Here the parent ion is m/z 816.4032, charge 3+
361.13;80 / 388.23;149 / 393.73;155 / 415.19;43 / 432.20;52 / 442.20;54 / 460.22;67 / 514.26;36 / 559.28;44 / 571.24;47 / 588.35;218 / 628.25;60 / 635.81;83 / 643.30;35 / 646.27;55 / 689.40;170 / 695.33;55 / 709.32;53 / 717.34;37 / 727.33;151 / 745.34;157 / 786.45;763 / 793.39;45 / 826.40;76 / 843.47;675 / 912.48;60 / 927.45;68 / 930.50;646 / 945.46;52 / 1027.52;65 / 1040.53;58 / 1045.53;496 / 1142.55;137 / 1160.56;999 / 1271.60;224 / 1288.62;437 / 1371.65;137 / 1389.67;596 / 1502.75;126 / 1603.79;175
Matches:
  GTSDVEGVVTLTQDDSGPTTVNVR - high
PTMs: none
Bond coverage: 15 of 23
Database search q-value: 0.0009
Precursor neutral mass: 2446.188 Da
Annotated peaks: b4+ (361.13) | y3+ (388.23) | y7++ (393.73) | b5-H2O+ (442.20) | y10-H2O++ (514.26) | b6-H2O+ (571.24) | y5+ (588.35) | b7-H2O+ (628.25) | y12-H2O++ (635.81) | b7+ (646.27) | y6+ (689.40) | y13++ (695.33) | a8+ (717.34) | b8-H2O+ (727.33) | b8+ (745.34) | y7+ (786.45) | y15-H2O++ (793.39) | b9-H2O+ (826.40) | y8+ (843.47) | y9-H2O+ (912.48) | b10-H2O+ (927.45) | y9+ (930.50) | b10+ (945.46) | y10-H2O+ (1027.52) | b11-H2O+ (1040.53) | y10+ (1045.53) | y11-H2O+ (1142.55) | y11+ (1160.56) | y12-NH3+ (1271.60) | y12+ (1288.62) | y13-H2O+ (1371.65) | y13+ (1389.67) | y14+ (1502.75) | y15+ (1603.79)

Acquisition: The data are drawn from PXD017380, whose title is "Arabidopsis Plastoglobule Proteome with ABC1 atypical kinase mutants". Sample from Arabidopsis thaliana. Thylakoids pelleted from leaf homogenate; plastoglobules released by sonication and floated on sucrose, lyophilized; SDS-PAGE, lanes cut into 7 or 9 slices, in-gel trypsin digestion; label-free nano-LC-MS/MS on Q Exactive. Experimental condition: strain: Col-0; time: 2.5 weeks growth; medium: soil, 16 hour photoperiod. Proteolytic enzyme: trypsin. The instrument used was Q Exactive.